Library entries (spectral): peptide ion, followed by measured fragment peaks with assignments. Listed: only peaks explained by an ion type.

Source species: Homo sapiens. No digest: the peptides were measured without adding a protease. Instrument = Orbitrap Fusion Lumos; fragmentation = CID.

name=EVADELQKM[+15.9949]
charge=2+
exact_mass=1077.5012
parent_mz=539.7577
166.0532 : 18 y(1); 201.1226 : 16 a(2); 294.1476 : 100 y(2);
422.2060 : 78 y(3); 425.7014 : 31 y(7)²⁺; 507.7578 : 18 precursor-CH4SO²⁺;
639.2976 : 66 b(6)-H2O; 767.3568 : 33 b(7)-H2O; 779.3585 : 56 y(6);
850.3961 : 19 y(7); 913.4598 : 19 b(8)
//
Probability: 99%

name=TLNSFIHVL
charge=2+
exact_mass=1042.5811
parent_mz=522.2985
187.1447 : 31 a(2); 215.1396 : 19 b(2); 231.1710 : 1 y(2);
237.1350 : 2 int. HV; 251.1508 : 1 int. IH; 329.1824 : 3 b(3);
350.2191 : 1 y(3)-H2O; 368.2299 : 13 y(3); 398.2048 : 2 b(4)-H2O;
406.2276 : 4 y(7)-H2O²⁺; 407.2180 : 1 b(7)²⁺; 415.2331 : 3 y(7)²⁺;
416.2149 : 4 b(4); 447.7463 : 3 b(8)-H2O²⁺; 448.2420 : 2 b(8)-NH3²⁺;
456.7530 : 6 b(8)²⁺; 471.7755 : 1 y(8)²⁺; 481.3145 : 22 y(4);
545.2732 : 7 b(5)-H2O; 563.2839 : 6 b(5); 628.3833 : 10 y(5);
658.3583 : 4 b(6)-H2O; 676.3699 : 5 b(6); 715.4167 : 16 y(6);
811.4490 : 9 y(7)-H2O; 812.4369 : 7 y(7)-NH3; 813.4292 : 6 b(7);
829.4595 : 100 y(7); 912.4933 : 3 b(8)
//
Probability: 99%

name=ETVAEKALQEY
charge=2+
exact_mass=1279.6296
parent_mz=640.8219
182.0805 : 6 y(1); 213.0863 : 5 b(2)-H2O; 293.1124 : 64 y(2)-H2O;
311.1228 : 27 y(2); 312.1542 : 8 b(3)-H2O; 383.1914 : 10 b(4)-H2O;
421.1699 : 34 y(3)-H2O; 439.1813 : 45 y(3); 512.2345 : 34 b(5)-H2O;
530.2437 : 6 b(5); 541.2781 : 51 b(10)-H2O²⁺; 550.2842 : 79 b(10)²⁺;
552.2667 : 9 y(4); 658.3392 : 18 b(6); 729.3774 : 18 b(7);
751.3963 : 48 y(6); 824.4505 : 42 b(8)-H2O; 842.4611 : 82 b(8);
880.4409 : 42 y(7); 951.4812 : 56 y(8); 952.5042 : 58 b(9)-H2O;
970.5200 : 100 b(9); 1050.5464 : 8 y(9); 1081.5544 : 40 b(10)-H2O;
1099.5594 : 18 b(10)
//
Probability: 99%

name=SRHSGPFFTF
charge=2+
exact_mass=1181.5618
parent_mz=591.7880
244.1407 : 6 b(2); 267.1345 : 24 y(2); 449.7195 : 20 b(8)-H2O²⁺;
458.7270 : 36 b(8)²⁺; 500.2436 : 100 b(9)-H2O²⁺; 509.2486 : 61 b(9)²⁺;
525.2544 : 16 b(5); 539.2720 : 8 y(9)-H2O²⁺; 658.3243 : 7 y(5);
715.3450 : 5 y(6); 769.3747 : 36 b(7); 898.4352 : 6 b(8)-H2O;
916.4438 : 39 b(8); 939.4395 : 7 y(8)
//
Probability: 99%

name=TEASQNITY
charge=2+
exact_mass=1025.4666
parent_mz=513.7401
182.0817 : 46 y(1); 231.0984 : 8 b(2); 283.1295 : 91 y(2);
396.2156 : 5 y(3); 631.2693 : 9 b(6); 725.3541 : 7 y(6);
744.3547 : 100 b(7); 827.3905 : 18 b(8)-H2O; 828.3807 : 9 b(8)-NH3;
845.4033 : 96 b(8)
//
Probability: 98%